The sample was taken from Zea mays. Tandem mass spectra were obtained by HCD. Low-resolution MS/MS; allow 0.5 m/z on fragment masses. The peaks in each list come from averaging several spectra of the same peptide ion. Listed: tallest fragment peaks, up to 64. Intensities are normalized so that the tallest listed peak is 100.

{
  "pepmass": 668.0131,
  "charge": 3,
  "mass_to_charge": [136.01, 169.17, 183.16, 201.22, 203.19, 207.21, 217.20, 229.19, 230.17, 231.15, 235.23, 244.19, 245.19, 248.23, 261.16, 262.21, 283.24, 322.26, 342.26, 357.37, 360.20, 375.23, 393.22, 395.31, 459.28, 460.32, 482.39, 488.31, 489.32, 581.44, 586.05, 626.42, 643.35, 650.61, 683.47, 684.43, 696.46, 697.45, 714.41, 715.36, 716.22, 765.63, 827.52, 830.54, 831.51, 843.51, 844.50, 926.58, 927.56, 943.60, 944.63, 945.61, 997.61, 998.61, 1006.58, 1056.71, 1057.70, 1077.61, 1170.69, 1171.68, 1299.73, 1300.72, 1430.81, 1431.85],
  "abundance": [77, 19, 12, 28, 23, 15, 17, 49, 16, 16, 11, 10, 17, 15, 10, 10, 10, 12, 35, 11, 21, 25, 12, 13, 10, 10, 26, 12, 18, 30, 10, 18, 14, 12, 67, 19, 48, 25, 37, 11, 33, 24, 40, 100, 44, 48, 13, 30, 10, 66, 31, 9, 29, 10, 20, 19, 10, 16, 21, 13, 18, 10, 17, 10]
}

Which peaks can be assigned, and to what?
y2 +SR at 262.21 | y3 +I at 375.23 | y4 +N at 489.32 | y5 +H at 626.42 | y6 +G at 683.47 | y7 +F at 830.54 | y8 +L at 943.60 | y9 +L at 1056.71 | y10 +N at 1170.69 | y10^2 at 586.05 | y11 +E at 1299.73 | y11^2 at 650.61 | y12 +M at 1430.81 | y12^2 at 716.22 | y13^2 +V at 765.63 | b2 +ID at 229.19 | b3 +L at 342.26 | y2-H2O at 244.19 | y3-H2O at 357.37 | y8-NH3 at 926.58 | a2 at 201.22 | y2-NH3 or y4^2 at 245.19 | y6 iso1 at 684.43 | y7 iso1 at 831.51 | y8-NH3 iso1 at 927.56 | y8 iso1 at 944.63 | y9 iso1 at 1057.70 | y10 iso1 at 1171.68 | y11 iso1 at 1300.72 | y12 iso1 at 1431.85

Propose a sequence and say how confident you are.
IDLMVMENLLFGHNISR
Match confidence: 0.99

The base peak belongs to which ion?
m/z 830.54 = y7; the last 7 residues (FGHNISR), charge 1+.